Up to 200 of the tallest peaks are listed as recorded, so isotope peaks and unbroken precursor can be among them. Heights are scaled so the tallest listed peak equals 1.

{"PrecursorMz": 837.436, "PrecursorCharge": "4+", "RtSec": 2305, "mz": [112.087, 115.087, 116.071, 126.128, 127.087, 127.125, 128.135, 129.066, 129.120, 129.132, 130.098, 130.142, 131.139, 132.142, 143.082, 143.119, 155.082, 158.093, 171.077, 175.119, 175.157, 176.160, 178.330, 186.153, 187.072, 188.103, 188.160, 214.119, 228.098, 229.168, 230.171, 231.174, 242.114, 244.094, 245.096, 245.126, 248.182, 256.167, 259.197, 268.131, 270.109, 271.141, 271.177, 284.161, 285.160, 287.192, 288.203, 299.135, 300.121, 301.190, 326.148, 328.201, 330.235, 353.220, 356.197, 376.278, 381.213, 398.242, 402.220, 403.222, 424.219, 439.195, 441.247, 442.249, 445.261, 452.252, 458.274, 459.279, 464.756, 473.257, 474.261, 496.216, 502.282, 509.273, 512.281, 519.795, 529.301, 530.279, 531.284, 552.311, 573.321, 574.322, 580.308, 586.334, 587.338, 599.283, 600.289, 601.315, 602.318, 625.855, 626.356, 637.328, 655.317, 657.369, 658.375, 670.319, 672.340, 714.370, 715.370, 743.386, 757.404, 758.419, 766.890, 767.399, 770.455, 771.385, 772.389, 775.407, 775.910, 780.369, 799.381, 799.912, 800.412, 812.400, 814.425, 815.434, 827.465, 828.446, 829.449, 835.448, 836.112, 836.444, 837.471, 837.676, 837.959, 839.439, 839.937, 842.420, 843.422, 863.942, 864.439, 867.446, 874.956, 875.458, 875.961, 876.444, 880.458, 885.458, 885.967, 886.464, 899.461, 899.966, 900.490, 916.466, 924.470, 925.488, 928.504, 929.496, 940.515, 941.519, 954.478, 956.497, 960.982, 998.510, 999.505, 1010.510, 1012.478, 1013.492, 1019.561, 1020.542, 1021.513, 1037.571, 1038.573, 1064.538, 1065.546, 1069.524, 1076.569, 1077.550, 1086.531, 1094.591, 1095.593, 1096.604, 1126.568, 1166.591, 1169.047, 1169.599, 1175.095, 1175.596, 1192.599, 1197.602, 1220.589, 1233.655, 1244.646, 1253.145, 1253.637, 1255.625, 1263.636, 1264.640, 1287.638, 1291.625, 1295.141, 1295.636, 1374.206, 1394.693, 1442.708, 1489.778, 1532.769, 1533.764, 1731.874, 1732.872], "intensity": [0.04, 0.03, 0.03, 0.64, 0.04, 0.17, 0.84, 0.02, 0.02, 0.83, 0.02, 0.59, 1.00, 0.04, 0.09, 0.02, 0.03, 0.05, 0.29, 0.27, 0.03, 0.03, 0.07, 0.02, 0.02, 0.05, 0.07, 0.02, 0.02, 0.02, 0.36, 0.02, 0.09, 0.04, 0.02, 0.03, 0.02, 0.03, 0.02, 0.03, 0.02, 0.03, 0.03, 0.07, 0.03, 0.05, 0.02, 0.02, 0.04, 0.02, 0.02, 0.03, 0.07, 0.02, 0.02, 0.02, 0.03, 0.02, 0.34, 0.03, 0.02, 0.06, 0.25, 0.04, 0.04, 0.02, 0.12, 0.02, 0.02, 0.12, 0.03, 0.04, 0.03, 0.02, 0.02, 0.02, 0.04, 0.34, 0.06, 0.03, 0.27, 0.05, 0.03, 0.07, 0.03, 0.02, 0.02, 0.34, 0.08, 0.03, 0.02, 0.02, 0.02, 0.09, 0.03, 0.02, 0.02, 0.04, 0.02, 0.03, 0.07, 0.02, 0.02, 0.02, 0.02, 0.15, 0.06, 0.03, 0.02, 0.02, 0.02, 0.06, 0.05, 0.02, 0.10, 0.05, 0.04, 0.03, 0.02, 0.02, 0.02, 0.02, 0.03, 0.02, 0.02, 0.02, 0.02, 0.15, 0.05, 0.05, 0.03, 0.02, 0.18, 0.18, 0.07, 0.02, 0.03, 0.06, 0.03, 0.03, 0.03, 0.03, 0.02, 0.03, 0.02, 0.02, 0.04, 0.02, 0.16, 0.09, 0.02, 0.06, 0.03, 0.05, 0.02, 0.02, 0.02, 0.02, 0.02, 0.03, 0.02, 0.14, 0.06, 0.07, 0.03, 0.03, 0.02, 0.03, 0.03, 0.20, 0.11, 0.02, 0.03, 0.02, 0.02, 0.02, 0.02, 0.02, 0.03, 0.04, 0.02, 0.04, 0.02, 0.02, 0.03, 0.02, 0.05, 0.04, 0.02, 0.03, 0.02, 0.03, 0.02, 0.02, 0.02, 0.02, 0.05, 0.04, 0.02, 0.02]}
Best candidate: (+229.16)-GDAGAP(+15.99)GAP(+15.99)GGK(+229.16)GDAGAP(+15.99)GERGPP(+15.99)GLAGAP(+15.99)GLR
Conf.: moderate
Marked peaks:
175.119 y1
288.203 y2
458.274 y4
586.334 y6
657.369 y7
770.455 y8
827.465 y9
940.515 y10
1037.571 y11
1094.591 y12
625.855 y13 2+
775.407 y16 2+
839.439 y18 2+
874.956 y19 2+
960.982 y21 2+
1253.145 y25 2+
287.192 b1
402.220 b2
473.257 b3
530.279 b4
601.315 b5
714.370 b6
771.385 b7
842.420 b8
1069.524 b11
799.912 b14 2+
863.942 b16 2+
899.461 b17 2+
158.093 y1-NH3
271.177 y2-NH3
328.201 y3-NH3
441.247 y4-NH3
512.281 y5-NH3
285.160 y6-NH3 2+
1020.542 y11-NH3
1532.769 y16-NH3
766.890 y16-NH3 2+
1731.874 y19-NH3
1244.646 y25-NH3 2+
259.197 a1
445.261 a3
502.282 a4
573.321 a5
743.386 a7
814.425 a8
127.087 internal GP-CO
129.066 internal AG
143.082 internal P(+15.99)G-CO
155.082 internal GP
171.077 internal P(+15.99)G
187.072 internal DA
228.098 internal P(+15.99)GG
242.114 internal GAP(+15.99)
244.094 internal DAG
268.131 internal GPP(+15.99)
284.161 internal P(+15.99)GL
299.135 internal GAP(+15.99)G
300.121 internal P(+15.99)GE
381.213 internal PP(+15.99)GL
452.252 internal PP(+15.99)GLA
509.273 internal PP(+15.99)GLAG
587.338 internal GK(+229.16)GD
757.404 internal P(+15.99)GGK(+229.16)GD
112.087 imm(R-NH3)
230.171 whole tag
126.128 reporter ion
127.125 reporter ion
128.135 reporter ion
129.132 reporter ion
130.142 reporter ion
131.139 reporter ion
132.142 reporter ion M+1
231.174 whole tag M+1
403.222 b2 M+1
442.249 y4-NH3 M+1
459.279 y4 M+1
474.261 b3 M+1
531.284 b4 M+1
574.322 a5 M+1
602.318 b5 M+1
626.356 y13 2+ M+1
658.375 y7 M+1
715.370 b6 M+1
767.399 y16-NH3 2+ M+1
772.389 b7 M+1
775.910 y16 2+ M+1
800.412 b14 2+ M+1
815.434 a8 M+1
839.937 y18 2+ M+1
843.422 b8 M+1
864.439 b16 2+ M+1
875.458 y19 2+ M+1
875.961 y19 2+ M+2
899.966 b17 2+ M+1
941.519 y10 M+1
1038.573 y11 M+1
1095.593 y12 M+1
1096.604 y12 M+2
1253.637 y25 2+ M+1
1533.764 y16-NH3 M+1
1732.872 y19-NH3 M+1

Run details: Sample from Homo sapiens. Experimental condition: material: lower extremity artery. Digestion was done with trypsin. Note that the data were acquired on TripleTOF 5600 with HCD fragmentation.